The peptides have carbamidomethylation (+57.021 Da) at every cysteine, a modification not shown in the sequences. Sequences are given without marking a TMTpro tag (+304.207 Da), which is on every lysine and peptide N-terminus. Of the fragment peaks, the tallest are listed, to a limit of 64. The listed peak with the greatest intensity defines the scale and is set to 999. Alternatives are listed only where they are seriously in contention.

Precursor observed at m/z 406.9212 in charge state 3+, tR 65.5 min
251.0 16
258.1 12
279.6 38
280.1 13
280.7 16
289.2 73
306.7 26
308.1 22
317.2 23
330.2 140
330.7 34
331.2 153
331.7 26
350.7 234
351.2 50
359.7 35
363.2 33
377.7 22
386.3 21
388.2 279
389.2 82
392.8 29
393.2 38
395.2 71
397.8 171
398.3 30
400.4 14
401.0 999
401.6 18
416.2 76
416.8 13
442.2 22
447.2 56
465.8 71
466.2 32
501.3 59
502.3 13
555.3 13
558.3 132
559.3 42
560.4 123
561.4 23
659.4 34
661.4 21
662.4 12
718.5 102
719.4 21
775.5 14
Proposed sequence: AALTGLVNR
Match probability: 99%
PTMs: only the fixed ones | Calculated mass: 1217.7417 Da | Error: +0.1 ppm | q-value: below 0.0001 | Protein match: DNA gyrase subunit B (gyrB, A0ABY3WC08) | Protein's organism: Streptomyces formicae
Marked peaks:
- y5^2, 279.6
- y2, 289.2
- y6^2, 330.2
- b4^2, 331.2
- b5-18^2, 350.7
- b5^2, 359.7
- y3, 388.2
- y3 iso1, 389.2
- prec-18^3, 401.0
- b6^2, 416.2
- b2, 447.2
- b7^2, 465.8
- y4, 501.3
- y4 iso1, 502.3
- y5, 558.3
- y5 iso1, 559.3
- b3, 560.4
- b3 iso1, 561.4
- y6, 659.4
- b4, 661.4
- b4 iso1, 662.4
- b5, 718.5
- b5 iso1, 719.4

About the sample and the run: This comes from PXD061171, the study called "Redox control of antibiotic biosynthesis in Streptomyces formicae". Biological source: Streptomyces formicae. Sample conditions: material: whole-cell biomass; medium: SFM agar; time: 5 days growth. Protease: trypsin. MS instrument: Orbitrap Eclipse | fragmentation: CID. The fragment scans are low resolution (about ±0.5 m/z).